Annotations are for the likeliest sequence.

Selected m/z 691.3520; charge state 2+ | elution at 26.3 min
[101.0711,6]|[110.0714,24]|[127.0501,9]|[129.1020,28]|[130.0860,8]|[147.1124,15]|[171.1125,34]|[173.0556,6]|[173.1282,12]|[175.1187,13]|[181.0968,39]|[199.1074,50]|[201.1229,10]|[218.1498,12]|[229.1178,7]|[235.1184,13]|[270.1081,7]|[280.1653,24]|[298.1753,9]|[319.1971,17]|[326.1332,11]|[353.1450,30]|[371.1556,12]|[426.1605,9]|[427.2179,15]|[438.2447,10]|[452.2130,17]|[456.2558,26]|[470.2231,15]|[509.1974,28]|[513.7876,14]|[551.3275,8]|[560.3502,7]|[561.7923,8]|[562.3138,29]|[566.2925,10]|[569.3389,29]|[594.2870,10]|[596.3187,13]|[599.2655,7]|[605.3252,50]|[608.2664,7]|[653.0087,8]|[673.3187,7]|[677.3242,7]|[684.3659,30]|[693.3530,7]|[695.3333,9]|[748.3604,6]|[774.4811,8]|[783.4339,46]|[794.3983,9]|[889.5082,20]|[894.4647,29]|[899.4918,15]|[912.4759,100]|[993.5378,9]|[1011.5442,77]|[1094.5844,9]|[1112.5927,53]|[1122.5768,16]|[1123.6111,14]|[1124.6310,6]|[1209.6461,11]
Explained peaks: 110.0714 [H immonium], 129.1020 [y1-H2O], 130.0860 [y1-NH3], 147.1124 [y1], 171.1125 [internal PT-CO], 173.0556 [b2], 181.0968 [internal PT-H2O], 199.1074 [internal PT], 201.1229 [y2-NH3], 218.1498 [y2], 229.1178 [internal VE], 270.1081 [b3], 280.1653 [internal PTV-H2O], 298.1753 [internal PTV], 319.1971 [y3], 353.1450 [b4-H2O], 371.1556 [b4], 427.2179 [internal PTVE], 438.2447 [y4-H2O], 452.2130 [b5-H2O], 456.2558 [y4], 470.2231 [b5], 551.3275 [y5-H2O], 569.3389 [y5], 596.3187 [y11-H2O^2+], 599.2655 [b6], 605.3252 [y11^2+], 684.3659 [y6], 783.4339 [y7], 894.4647 [y8-H2O], 912.4759 [y8], 993.5378 [y9-H2O], 1011.5442 [y9], 1094.5844 [y10-H2O], 1112.5927 [y10], 1209.6461 [y11]
Hits: {"GN(+0.98)PTVEVDLHTAK": "95%"}
Modifications: deamidation on N2
Elemental formula: C59H96N16O22
Precursor error: +0.7 ppm
Bonds covered: 11 of 12
Protein: Beta-enolase (ENO3, P13929)
Precursor neutral mass: 1380.689 Da
Stretches of unproven order: G1-N2

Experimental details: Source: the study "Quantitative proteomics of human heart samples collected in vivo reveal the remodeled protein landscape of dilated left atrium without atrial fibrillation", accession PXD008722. Taxon: Homo sapiens. Conditions of this sample: material: right atrium biopsy; clinical group: mitral valve regurgitation; fraction: 3. Enzyme used for proteolysis: trypsin. Instrument: Q Exactive; fragmentation: HCD.